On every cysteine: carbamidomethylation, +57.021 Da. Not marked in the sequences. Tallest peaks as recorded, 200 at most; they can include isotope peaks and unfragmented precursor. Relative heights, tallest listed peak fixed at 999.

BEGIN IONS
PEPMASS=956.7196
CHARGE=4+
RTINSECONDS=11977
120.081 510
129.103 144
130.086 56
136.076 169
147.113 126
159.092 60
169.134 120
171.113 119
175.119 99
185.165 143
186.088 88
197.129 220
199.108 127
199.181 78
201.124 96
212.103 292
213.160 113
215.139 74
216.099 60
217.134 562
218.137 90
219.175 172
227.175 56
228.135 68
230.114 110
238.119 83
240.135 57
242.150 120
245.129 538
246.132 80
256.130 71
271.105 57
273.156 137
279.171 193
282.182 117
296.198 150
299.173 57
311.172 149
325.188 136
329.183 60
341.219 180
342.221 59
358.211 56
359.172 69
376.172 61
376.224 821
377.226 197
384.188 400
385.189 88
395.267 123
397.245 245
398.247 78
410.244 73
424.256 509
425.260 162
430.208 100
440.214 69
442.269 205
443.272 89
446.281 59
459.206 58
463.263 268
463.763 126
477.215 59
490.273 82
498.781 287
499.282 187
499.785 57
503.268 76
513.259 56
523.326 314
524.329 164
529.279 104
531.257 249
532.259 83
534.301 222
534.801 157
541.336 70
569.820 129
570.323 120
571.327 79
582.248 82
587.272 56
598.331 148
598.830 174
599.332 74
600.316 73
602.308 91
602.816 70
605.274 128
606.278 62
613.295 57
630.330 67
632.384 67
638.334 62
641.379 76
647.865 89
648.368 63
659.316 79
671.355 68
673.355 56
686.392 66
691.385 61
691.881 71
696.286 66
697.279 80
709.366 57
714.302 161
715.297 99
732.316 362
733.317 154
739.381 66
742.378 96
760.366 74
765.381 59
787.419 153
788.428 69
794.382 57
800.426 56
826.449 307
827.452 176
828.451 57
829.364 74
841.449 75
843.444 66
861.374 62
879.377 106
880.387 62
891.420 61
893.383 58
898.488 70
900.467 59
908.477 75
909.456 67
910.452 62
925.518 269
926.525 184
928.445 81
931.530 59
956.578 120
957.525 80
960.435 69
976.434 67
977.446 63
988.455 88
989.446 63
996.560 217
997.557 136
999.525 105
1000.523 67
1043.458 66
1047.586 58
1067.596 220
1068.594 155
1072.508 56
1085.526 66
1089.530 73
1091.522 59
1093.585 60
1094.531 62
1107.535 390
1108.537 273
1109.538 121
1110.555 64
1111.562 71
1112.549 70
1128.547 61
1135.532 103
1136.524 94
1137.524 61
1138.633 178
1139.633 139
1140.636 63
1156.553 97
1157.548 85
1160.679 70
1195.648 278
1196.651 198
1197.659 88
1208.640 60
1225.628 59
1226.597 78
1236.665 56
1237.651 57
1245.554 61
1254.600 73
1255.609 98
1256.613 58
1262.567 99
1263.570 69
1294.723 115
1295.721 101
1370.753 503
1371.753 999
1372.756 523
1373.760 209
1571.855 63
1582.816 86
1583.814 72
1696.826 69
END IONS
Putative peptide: PVVTPFGQVAAAGVSSNPFMTGAPTGQFPTGSSSTNPFL - 90%
Mods: none
Monoisotopic mass: 3822.8563 Da
Protein match: Arf-GAP domain and FG repeat-containing protein 1 (AGFG1, P52594)
Location: 524-562
Neutral mass: 3822.849 Da
Residues whose order the peaks leave open: P1-V2, P5-Q8, S15-N17, P18-Q27, P29-S32, S33-T35, F38-L39
Fragment annotation:
120.081: imm F
169.134: a2+
197.129: b2+
212.103: int TGA-H2O
228.135: int AGV
230.114: int TGA
238.119: int PTG-H2O
242.150: int VAA
256.130: int PTG
279.171: y2+
296.198: b3+
299.173: int QVA
358.211: y3-H2O+
359.172: int NPF
376.172: int PFM
376.224: y3+
377.226: y3+ isotope
384.188: int PTGQ
385.189: int PTGQ isotope
397.245: b4+
398.247: b4+ isotope
430.208: int PFGQ
477.215: int PFMT
490.273: y4+
529.279: int PFGQV
531.257: int PTGQF
532.259: int PTGQF isotope
600.316: int PFGQVA
605.274: int PFMTGA
606.278: int PFMTGA isotope
765.381: y7+
826.449: b8+
827.452: b8+ isotope
828.451: b8+ 2nd isotope
891.420: y9-H2O+
925.518: b9+
926.525: b9+ isotope
996.560: b10+
997.557: b10+ isotope
1067.596: b11+
1068.594: b11+ isotope
1089.530: y11-H2O+
1107.535: y11+
1108.537: y11+ isotope
1109.538: y11+ 2nd isotope
1138.633: b12+
1139.633: b12+ isotope
1140.636: b12+ 2nd isotope
1195.648: b13+
1196.651: b13+ isotope
1197.659: b13+ 2nd isotope
1254.600: y12+
1255.609: y12+ isotope
1256.613: y12+ 2nd isotope
1294.723: b14+
1295.721: b14+ isotope
1582.816: b17+
1583.814: b17+ isotope

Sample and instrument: Organism(s): Homo sapiens. Experimental condition: run type: fraction series; strain: HEK293; material: cells; dose: 250 µg peptide; fraction: 04. The spectra were recorded with HCD fragmentation.